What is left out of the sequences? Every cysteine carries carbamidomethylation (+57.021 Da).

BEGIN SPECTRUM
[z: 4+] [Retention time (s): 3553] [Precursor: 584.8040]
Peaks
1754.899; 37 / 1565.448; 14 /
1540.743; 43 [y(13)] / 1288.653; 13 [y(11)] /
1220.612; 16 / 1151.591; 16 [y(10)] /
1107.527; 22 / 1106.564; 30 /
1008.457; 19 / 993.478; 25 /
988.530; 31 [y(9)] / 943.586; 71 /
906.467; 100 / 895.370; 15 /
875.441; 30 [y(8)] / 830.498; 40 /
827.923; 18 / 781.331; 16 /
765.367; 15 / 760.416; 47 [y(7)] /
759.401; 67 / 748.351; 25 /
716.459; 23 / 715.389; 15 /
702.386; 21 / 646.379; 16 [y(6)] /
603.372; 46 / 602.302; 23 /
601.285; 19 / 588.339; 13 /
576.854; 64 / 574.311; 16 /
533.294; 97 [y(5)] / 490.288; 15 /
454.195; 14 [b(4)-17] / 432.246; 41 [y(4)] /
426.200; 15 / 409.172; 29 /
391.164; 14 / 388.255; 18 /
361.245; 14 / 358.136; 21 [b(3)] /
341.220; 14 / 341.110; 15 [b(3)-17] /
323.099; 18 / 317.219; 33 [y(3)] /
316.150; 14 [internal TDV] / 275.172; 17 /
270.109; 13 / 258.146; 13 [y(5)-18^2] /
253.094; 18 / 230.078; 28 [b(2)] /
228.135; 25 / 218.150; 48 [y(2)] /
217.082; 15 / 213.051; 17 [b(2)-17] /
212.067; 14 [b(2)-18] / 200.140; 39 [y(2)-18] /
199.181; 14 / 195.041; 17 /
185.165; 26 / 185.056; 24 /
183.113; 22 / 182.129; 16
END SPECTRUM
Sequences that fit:
1) DNQLIVIHDHYLDNLTDVAK	very high
Modifications: none | Calculated monoisotopic mass: 2335.1808 Da | Precursor error: +2.6 ppm | Intensity explained: 35% | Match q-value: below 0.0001 | Protein: glycerophosphodiester phosphodiesterase (glpQ, A0AAE6IW36) | Protein positions: 66-85 | Residues the ladder does not order: D1-N2, L4-I7, H8-D9, A19-K20

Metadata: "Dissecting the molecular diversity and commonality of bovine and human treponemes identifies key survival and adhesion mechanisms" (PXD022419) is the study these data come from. Sample details: organism: Treponema phagedenis; material: cell pellet. For digestion, trypsin was used. Mass spectrometer: Q Exactive.